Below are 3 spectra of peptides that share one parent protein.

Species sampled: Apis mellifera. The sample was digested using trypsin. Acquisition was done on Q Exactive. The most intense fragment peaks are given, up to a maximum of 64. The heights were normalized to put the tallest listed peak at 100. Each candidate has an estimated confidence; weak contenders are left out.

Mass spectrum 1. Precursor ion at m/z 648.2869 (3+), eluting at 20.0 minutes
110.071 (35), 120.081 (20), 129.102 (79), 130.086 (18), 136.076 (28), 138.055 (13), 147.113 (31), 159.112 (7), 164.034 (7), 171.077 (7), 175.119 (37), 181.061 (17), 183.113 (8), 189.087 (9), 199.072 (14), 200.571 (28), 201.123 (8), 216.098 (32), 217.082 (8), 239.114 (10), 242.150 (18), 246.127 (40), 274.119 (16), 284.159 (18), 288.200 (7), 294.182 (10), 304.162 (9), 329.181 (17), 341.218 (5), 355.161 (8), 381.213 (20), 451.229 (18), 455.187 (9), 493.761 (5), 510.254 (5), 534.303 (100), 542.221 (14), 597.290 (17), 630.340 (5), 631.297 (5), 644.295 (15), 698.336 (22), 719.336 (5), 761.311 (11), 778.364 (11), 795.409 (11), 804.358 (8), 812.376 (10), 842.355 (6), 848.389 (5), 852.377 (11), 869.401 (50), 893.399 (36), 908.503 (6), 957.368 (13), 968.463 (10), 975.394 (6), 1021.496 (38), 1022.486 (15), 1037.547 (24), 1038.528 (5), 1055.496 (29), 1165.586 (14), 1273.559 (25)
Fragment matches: 147.11 (y(1)), 294.18 (y(2)), 381.21 (y(3)), 510.25 (y(4)), 597.29 (y(5)), 698.34 (y(6)), 812.38 (y(7)), 869.40 (y(8)), 968.46 (y(9)), 1055.50 (y(10)), 1273.56 (y(12)), 216.10 (b(2)), 975.39 (b(9)), 129.10 (y(1)-18), 130.09 (y(1)-17), 852.38 (y(8)-17), 199.07 (b(2)-17), 957.37 (b(9)-18), 455.19 (int SETH), 110.07 (Imm-H), 120.08 (Imm-F)
Best candidate: SQSETHSMSVGNTSESFK
Match confidence: 0.99

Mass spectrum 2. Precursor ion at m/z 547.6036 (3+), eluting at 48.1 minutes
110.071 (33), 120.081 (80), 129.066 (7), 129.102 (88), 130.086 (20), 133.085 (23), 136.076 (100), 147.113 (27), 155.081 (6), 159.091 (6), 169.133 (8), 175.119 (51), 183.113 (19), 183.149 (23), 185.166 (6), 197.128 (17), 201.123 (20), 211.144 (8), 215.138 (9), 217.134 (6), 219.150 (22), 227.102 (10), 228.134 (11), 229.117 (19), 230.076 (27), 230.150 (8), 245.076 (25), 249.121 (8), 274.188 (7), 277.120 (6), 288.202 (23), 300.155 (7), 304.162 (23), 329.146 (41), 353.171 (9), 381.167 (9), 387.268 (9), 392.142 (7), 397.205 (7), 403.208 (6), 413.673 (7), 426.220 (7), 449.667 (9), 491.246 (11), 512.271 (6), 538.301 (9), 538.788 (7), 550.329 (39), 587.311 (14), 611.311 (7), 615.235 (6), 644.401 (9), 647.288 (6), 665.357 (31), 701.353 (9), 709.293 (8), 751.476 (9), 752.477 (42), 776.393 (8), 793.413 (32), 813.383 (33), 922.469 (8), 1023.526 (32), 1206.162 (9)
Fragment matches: 175.12 (y(1)), 274.19 (y(2)), 387.27 (y(3)), 550.33 (y(4)), 665.36 (y(5)), 793.41 (y(6)), 922.47 (y(7)), 230.08 (b(2)), 329.15 (b(3)), 776.39 (y(6)-17), 491.25 (int DYIV), 136.08 (Imm-Y)
Best candidate: NDVVQYEQDYIVR
Match confidence: 0.99

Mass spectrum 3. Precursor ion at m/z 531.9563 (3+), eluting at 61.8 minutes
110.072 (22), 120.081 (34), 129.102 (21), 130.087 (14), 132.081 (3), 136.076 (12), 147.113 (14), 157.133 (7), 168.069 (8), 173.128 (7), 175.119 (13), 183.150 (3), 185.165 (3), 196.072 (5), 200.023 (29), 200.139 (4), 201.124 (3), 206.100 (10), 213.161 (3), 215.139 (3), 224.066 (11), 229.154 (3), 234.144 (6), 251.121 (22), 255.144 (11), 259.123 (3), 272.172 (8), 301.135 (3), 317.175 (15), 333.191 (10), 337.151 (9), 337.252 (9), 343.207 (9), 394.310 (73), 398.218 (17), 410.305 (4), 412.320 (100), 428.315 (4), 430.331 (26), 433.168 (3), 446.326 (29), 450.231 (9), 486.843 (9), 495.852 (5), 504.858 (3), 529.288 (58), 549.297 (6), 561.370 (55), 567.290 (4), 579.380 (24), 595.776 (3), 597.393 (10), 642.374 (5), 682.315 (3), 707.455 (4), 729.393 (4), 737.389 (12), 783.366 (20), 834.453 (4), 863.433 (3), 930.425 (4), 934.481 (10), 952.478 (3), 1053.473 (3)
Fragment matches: 175.12 (y(1)), 272.17 (y(2)), 343.21 (y(3)), 529.29 (y(4)), 642.37 (y(5)), 729.39 (y(6)), 398.22 (b(3)), 737.39 (b(6)), 952.48 (b(8)), 255.14 (y(2)-17), 934.48 (b(8)-18), 110.07 (Imm-H), 120.08 (Imm-F)
Best candidate: LFHPLEQSIWAPR
Match confidence: 0.99

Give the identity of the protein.
Oxysterol-binding protein (LOC552573, A0A7M7GQ47).

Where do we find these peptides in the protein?
SQSETHSMSVGNTSESFK (15-32), LFHPLEQSIWAPR (227-239), NDVVQYEQDYIVR (735-747).

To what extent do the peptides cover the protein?
Covered: 44 of 903 residues = 5%.